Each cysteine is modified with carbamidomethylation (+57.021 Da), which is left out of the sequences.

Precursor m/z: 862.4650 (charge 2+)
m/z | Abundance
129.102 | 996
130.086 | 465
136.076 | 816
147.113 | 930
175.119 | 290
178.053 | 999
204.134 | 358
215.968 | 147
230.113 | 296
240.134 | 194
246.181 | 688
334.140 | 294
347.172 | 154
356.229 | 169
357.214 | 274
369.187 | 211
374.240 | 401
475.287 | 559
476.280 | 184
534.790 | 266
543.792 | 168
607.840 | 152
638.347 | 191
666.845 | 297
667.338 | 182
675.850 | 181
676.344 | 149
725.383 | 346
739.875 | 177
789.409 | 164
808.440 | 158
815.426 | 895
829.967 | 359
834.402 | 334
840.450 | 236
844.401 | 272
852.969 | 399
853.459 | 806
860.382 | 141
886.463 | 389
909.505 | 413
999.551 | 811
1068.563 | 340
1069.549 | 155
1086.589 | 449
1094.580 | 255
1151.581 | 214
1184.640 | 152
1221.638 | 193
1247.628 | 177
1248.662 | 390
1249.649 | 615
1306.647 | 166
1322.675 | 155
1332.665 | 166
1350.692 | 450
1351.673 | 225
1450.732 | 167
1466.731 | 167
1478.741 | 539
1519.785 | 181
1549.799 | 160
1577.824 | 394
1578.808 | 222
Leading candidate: ITRDTLDALSYTQVK - confident, 99%
Molecular formula: C75H126N20O26; Calculated mass: 1722.9152 Da; Explained intensity: 65%; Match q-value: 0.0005; Protein match: Manganese stabilising protein (PsbO, D8LG03); Protein's organism: Ectocarpus siliculosus; Neutral mass: 1722.915 Da
Matched peaks: y1-H2O (129.102), y1-NH3 (130.086), imm Y (136.076), y1 (147.113), internal TQ (230.113), y2 (246.181), y3-H2O (356.229), y3-NH3 (357.214), y3 (374.240), y4 (475.287), b10-H2O++ (534.790), b10++ (543.792), y5 (638.347), b12-H2O++ (666.845), b12-NH3++ (667.338), b12++ (675.850), y6 (725.383), b13++ (739.875), b14++ (789.409), b7 (815.426), precursor-H2O++ (853.459), b8 (886.463), y8 (909.505), b9 (999.551), b10-H2O (1068.563), b10-NH3 (1069.549), b10 (1086.589), y11-NH3 (1221.638), b11 (1249.649), b12-H2O (1332.665), b12 (1350.692), b13 (1478.741), b14 (1577.824)

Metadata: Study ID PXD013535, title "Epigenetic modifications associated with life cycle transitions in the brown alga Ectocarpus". Species sampled: Ectocarpus siliculosus. Experimental condition: strain: Ec32; material: histones from isolated nuclei; extract: acid-extracted histones, SDS-PAGE gel band, protease digest. The digesting enzyme was trypsin. Data were collected with HCD fragmentation on Q Exactive HF-X.